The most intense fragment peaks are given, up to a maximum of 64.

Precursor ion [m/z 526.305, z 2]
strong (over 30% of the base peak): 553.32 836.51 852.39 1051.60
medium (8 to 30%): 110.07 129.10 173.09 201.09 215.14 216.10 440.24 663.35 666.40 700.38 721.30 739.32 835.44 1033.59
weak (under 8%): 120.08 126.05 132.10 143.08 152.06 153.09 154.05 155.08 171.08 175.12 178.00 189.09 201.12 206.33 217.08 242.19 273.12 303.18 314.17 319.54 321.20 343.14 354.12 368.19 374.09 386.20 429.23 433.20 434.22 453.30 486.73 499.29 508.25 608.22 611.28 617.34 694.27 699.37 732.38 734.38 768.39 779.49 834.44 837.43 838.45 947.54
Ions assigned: 110.07 Imm-H | 175.12 y1 | 216.10 b2 | 273.12 b3 | 303.18 y2 | 368.19 b4-H2O | 386.20 b4 | 440.24 y3 | 499.29 b5 | 553.32 y4 | 666.40 y5 | 779.49 y6 | 836.51 y7 | 1051.60 parent
Best hit: NTGLILHQR
Conf.: 99%
Alternative assignments: none
Mods: none; Chemical formula: C45H78N16O13; Bond coverage: 7 of 8; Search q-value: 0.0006; Source protein: Zinc finger protein with KRAB and SCAN domains 8 (ZKSCAN8, Q15776); Precursor neutral mass: 1050.595 Da; Stretches of unproven order: N1-T2

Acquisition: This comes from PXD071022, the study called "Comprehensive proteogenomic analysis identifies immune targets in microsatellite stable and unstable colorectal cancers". The sample comes from Homo sapiens. Conditions of this sample: material: primary tumor tissue (colon); clinical group: colorectal adenocarcinoma; extract: HLA class I peptides (W6/32 immunoprecipitation). Protease treatment was omitted before the peptides were measured. Analysis was carried out on Orbitrap Ascend.